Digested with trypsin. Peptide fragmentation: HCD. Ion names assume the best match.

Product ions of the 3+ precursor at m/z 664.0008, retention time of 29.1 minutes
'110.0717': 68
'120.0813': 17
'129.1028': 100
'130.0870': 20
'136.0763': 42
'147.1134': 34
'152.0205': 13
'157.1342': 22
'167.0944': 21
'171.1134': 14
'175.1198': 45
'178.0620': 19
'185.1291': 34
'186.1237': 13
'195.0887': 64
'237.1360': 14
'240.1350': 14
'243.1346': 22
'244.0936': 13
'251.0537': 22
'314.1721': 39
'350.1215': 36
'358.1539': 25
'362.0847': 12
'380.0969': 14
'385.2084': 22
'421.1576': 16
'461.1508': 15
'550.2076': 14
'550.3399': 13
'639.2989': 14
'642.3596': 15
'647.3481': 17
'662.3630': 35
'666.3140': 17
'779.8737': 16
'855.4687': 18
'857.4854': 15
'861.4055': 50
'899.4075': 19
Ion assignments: 129.1028 is y1-H2O; 110.0717 is immonium H; 662.3630 is b7-H2O; 147.1134 is y1; 167.0944 is y3++; 130.0870 is y1-NH3
Candidates, best first:
1. SATAHVLPALDVSHEEGEK, tentative